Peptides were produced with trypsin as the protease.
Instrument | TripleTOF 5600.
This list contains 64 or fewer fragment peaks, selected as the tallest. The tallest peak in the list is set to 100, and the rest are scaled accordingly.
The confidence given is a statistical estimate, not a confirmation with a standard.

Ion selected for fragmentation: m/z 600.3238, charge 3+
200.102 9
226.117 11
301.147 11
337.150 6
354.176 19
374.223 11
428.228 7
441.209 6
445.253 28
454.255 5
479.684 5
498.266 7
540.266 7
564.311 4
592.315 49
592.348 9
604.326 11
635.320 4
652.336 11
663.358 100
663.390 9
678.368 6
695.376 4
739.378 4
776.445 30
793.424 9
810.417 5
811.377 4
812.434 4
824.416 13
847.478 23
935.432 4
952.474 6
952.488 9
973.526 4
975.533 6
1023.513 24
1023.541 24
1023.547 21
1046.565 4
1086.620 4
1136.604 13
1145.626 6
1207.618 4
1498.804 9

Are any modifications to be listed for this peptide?
No, none to report.

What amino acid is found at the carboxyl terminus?
R, that is, arginine.

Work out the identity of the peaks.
{"y4": 445.253, "y5 +F": 592.315, "y6 +A": 663.358, "y7 +I": 776.445, "y8 +A": 847.478, "y9 +Q": 975.533, "y10 +A": 1046.565, "y11 +V": 1145.626, "y14 +PQQ": 1498.804, "y15 2+ +S": 793.424, "b4": 301.147, "b9": 824.416, "b10 +Q": 952.488, "b11 +A": 1023.513, "b12 +I": 1136.604, "y4-NH3": 428.228, "AQ internal": 200.102, "PQ internal": 226.117, "PQQ internal": 354.176, "SPQQ internal": 441.209, "PQQVAQ internal": 652.336}

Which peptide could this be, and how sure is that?
* GGVSPQQVAQAIAFAQAR (very strong, 99%)

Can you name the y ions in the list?
y4, y5, y6, y7, y8, y9, y10, y11, y14 and y15.

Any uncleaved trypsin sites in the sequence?
No site was missed.

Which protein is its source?
Argininosuccinate lyase (argH, P11447, Escherichia coli), residues 438 to 455.

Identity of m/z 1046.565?
The peak at m/z 1046.565 is y10: the last 10 residues (AQAIAFAQAR), charge 1+.